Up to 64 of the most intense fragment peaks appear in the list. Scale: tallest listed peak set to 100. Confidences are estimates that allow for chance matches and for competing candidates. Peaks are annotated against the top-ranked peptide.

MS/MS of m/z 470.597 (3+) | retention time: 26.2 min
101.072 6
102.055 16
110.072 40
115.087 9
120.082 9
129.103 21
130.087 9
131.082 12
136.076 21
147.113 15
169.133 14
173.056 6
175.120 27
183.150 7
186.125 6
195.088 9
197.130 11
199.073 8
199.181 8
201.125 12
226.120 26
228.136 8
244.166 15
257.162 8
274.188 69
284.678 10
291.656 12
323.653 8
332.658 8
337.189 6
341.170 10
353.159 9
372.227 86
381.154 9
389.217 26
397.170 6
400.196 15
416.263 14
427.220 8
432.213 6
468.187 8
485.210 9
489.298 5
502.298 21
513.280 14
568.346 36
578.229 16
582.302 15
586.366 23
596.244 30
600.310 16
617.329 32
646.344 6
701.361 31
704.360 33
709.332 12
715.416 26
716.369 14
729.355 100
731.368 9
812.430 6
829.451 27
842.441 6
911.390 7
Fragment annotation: 729.36 b6, 372.23 y3, 568.35 y5, 701.36 a6, 129.10 y1-H2O, 102.06 Imm-E, 600.31 b5, 582.30 b5-H2O, 400.20 b3, 147.11 y1, 513.28 b4, 291.66 b5-H2O^2, 284.68 y5^2, 130.09 y1-NH3, 257.16 y2-H2O, 427.22 int(SEIP), 842.44 b7, 101.07 Imm-Q
Match: RENLSEIPVPQK [confident]
Molecular formula: C61H104N18O20
Intensity explained: 38%
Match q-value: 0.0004
Precursor neutral mass: 1408.769 Da
Probably co-isolated: DGAHSQLSDIDVR, 3+, precursor 471.57. Ions: 173.06 b2, 175.12 y1, 274.19 y2, 381.15 b4, 389.22 y3, 468.19 b5, 502.30 y4, 596.24 b6, 617.33 y5, 704.36 y6, 709.33 b7, 911.39 b9

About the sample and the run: organism=Saccharomyces cerevisiae. Digestion of the proteins employed trypsin. Ion dissociation was performed by HCD.